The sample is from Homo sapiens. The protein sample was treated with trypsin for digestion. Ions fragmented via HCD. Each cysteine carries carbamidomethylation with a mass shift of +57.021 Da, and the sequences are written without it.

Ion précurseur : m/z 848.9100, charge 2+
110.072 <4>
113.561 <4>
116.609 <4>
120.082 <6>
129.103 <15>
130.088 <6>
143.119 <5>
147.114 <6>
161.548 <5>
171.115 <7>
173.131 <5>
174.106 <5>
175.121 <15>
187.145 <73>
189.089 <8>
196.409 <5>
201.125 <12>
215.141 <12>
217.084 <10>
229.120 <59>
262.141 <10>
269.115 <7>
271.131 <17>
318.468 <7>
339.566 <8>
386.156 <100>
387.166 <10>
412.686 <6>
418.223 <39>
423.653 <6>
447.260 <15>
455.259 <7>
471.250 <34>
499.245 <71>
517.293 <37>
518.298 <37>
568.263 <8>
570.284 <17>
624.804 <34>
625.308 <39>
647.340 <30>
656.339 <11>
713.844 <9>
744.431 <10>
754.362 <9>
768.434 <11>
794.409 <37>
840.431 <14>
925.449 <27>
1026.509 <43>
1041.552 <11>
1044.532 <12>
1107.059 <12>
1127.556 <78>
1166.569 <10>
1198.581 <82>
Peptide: (ac)-DIDLATTMFEAGKDK, probability 99%
PTMs: acetylation on the N-terminus
Precursor error: +1.7 ppm
Backbone bonds with an ion: 12 of 14
Measured neutral mass: 1695.805 Da
Order not fixed by the main ion series: D1-I2, G12-K13
Ion assignments:
120.082,immonium F
129.103,y_1-H2O
130.088,y_1-NH3
147.114,y_1
201.125,internal ID-CO
229.120,internal ID
262.141,y_2
271.131,b_2
386.156,b_3
447.260,y_4
471.250,a_4
499.245,b_4
518.298,y_5
570.284,b_5
647.340,y_6
656.339,y_12(2+)
713.844,y_13(2+)
754.362,b_7-H2O
794.409,y_7
925.449,y_8
1026.509,y_9
1127.556,y_10
1198.581,y_11